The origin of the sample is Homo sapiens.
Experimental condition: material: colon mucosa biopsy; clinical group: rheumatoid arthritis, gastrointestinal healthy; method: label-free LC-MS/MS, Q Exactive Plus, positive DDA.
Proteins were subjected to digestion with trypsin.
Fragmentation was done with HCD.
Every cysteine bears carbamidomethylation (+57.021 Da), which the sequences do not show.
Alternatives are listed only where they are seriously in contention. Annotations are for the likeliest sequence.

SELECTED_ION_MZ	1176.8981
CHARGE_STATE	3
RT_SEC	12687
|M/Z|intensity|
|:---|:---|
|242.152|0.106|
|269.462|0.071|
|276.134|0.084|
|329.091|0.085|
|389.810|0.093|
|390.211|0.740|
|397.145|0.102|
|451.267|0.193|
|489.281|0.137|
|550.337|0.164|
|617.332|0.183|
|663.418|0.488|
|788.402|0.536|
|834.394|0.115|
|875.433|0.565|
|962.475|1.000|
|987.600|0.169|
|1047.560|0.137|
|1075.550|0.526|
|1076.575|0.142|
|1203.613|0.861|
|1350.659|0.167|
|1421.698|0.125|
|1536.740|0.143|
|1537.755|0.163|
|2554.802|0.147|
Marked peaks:
390.211 → y3 +SQR
489.281 → y4 +V
617.332 → y6 +GA
788.402 → y8 +GN
875.433 → y9 +S
962.475 → y10 +S
1075.550 → y11 +L
1203.613 → y13 +GA
1350.659 → y14 +F
1421.698 → y15 +A
1536.740 → y16 +D
834.394 → b8-H2O
242.152 → internal-LQ
276.134 → internal-AFG
1537.755 → y16 M+1
ID: MTGGLQTYASDQVQNNGLIDAFGALSSGNGAVSQR via the M+1 peak (prob. 40%); MTGGLQTYASDQVQNN(deam)GLIDAFGALSSGNGAVSQR (prob. 30%); MTGGLQTYASDQVQN(deam)NGLIDAFGALSSGNGAVSQR (prob. 5%); other (prob. 25%)
Measured neutral mass: 3527.672 Da (M+1 peak)